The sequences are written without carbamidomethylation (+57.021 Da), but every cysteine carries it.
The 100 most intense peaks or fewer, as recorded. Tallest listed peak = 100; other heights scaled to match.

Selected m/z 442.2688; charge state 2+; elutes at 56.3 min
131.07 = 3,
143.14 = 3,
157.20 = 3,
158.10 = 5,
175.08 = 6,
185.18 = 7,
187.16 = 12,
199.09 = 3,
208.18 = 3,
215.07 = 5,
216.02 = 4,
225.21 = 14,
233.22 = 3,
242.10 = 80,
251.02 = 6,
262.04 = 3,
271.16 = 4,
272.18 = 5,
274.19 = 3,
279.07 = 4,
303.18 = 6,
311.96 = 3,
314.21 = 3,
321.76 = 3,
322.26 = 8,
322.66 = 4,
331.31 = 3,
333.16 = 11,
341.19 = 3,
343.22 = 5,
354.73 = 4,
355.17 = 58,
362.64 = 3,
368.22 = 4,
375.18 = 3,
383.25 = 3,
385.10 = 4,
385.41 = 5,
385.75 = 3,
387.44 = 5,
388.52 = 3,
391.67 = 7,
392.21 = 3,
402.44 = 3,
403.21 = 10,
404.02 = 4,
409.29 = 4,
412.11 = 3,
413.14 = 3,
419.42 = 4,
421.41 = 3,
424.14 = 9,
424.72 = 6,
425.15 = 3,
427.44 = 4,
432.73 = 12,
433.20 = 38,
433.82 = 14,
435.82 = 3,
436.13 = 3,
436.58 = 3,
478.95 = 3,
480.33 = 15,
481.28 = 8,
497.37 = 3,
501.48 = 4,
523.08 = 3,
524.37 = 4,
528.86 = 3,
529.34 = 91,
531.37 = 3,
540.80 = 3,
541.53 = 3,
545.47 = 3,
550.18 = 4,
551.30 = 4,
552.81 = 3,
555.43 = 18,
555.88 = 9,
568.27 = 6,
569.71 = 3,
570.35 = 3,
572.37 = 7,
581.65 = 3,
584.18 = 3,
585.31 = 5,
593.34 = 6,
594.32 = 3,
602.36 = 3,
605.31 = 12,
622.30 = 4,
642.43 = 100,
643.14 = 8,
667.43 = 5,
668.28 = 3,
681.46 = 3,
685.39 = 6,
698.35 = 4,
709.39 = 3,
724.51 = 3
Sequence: LQLPVTGR
ID confidence: high
Alternatives: none close
Mods: none
Formula: C39H70N12O11
Explained intensity: 48%
Cleavages seen: 4 of 7
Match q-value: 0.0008
Precursor neutral mass: 882.523 Da
Assigned peaks: 175.08 y1 +R, 333.16 y3 +TG, 529.34 y5 +PV, 642.43 y6 +L, 242.10 b2 +LQ, 355.17 b3 +L, 709.39 b7, 225.21 b2-NH3, 433.20 precursor-H2O²⁺

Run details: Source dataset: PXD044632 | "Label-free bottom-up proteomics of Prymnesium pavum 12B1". Sample source (organism): Prymnesium parvum. Recorded for this sample: strain: 12B1; material: lyophilized cell pellet; extract: tryptic peptides (urea/SDS lysate). Proteins were subjected to digestion with trypsin. Fragment spectra were generated by CID and measured on Orbitrap Fusion. Fragment m/z values are accurate only to about 0.5.